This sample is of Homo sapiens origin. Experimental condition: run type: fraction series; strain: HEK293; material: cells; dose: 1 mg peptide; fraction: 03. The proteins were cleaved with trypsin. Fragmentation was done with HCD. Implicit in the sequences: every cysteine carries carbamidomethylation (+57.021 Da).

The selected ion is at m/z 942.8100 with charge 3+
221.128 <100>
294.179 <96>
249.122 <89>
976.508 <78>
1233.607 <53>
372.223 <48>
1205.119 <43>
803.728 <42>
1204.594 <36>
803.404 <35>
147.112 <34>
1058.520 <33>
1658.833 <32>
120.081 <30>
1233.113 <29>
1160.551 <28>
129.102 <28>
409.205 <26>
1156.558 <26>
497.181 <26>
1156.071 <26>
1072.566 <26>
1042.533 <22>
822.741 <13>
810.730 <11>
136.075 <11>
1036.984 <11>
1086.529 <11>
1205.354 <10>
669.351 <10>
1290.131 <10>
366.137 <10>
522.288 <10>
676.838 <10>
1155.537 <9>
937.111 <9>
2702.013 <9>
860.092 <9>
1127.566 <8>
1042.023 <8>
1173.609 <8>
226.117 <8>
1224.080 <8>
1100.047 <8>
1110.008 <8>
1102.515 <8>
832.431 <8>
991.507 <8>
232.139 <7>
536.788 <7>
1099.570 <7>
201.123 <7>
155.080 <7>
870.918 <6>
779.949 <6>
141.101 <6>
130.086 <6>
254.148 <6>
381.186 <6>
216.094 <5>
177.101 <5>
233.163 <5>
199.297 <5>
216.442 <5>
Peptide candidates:
1. TFIGPGGNMPGYLRPETAQGIFLN(+0.98)FK, probability 90%
Mods: deamidation on N24
Theoretical neutral mass: 2825.4211 Da
Precursor error: -4.6 ppm
Bond coverage: 12 of 25
From protein: Glycine--tRNA ligase (GARS1, P41250)
Position in protein: 284-309
Species: Homo sapiens
Peak identities:
mz,ion
120.081,F immonium
129.102,y(1)-H2O
130.086,y(1)-NH3
136.075,Y immonium
147.112,y(1)
155.080,int. GP
221.128,a(2)
249.122,b(2)
294.179,y(2)
409.205,y(3)
522.288,y(4)
669.351,y(5)
976.508,y(17)++
1042.023,y(18)++
1127.566,y(20)++
1156.071,y(21)++
1204.594,y(22)++
1233.113,y(23)++
1233.607,y(23)++ isotope